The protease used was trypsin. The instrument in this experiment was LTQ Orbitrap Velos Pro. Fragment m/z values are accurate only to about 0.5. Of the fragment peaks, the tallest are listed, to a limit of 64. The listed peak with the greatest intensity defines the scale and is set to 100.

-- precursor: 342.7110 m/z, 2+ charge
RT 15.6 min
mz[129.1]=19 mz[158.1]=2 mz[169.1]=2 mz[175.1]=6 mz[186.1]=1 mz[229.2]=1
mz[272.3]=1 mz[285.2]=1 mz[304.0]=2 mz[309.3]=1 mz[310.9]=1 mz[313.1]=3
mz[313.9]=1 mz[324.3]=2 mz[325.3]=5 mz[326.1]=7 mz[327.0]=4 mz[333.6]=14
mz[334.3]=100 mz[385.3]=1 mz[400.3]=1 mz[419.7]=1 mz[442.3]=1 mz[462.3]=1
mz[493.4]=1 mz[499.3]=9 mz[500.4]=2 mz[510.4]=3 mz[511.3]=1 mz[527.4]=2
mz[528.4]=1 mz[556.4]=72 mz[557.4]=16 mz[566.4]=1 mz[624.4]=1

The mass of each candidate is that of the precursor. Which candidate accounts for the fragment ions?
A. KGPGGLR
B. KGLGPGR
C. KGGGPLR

The answer is C. Matched ions (b and y): 5 for A, 5 for B and 7 for C.

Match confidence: 99%
Annotated peaks: 169.1 b2-NH3 | 175.1 y1 | 333.6 prec-H2O++ | 499.3 y5 | 500.4 y5 isotope | 510.4 b6 | 511.3 b6 isotope | 556.4 y6 | 557.4 y6 isotope